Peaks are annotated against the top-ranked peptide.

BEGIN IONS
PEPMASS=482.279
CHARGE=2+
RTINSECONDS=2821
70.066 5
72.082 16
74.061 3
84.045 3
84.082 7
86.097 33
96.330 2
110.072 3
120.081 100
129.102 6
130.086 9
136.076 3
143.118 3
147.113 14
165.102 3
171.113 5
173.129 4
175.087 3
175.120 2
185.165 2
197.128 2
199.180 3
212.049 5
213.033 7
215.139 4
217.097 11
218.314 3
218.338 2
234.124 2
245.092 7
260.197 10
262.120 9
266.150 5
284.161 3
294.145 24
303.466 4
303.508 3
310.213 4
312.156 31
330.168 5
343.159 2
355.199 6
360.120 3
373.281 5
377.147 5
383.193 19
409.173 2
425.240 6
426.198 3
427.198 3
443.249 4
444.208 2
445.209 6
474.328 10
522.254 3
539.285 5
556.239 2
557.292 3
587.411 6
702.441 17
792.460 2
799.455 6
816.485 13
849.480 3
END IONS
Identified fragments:
147.113 → y1 +K
260.197 → y2 +I
373.281 → y3 +L
474.328 → y4 +T
587.411 → y5 +L
702.441 → y6 +D
816.485 → y7 +N
262.120 → b2 +FN
377.147 → b3 +D
129.102 → y1-18
130.086 → y1-17
799.455 → y7-17
245.092 → b2-17
360.120 → b3-17
234.124 → a2
197.128 → int LT-18
215.139 → int LT
312.156 → int DLT-18
330.168 → int DLT
343.159 → int NDL
443.249 → int DLTL
444.208 → int NDLT
74.061 → imm. T
84.082 → imm. K-17
86.097 → imm. L/I
120.081 → imm. F
Leading candidate: FNDLTLIK (very high, 99%)
Mods: none | Elemental formula: C45H74N10O13 | Monoisotopic mass: 962.5437 Da | Share of listed intensity explained: 62% | Bond coverage: 7 of 7 | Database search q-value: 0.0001

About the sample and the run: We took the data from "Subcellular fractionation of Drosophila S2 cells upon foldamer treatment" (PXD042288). The sample analysed here came from Drosophila melanogaster. Recorded for this sample: material: cultured cells; medium: Schneider's Drosophila medium; time: 48 h. Protease: trypsin. Precursors were fragmented using HCD; instrument: Q Exactive HF.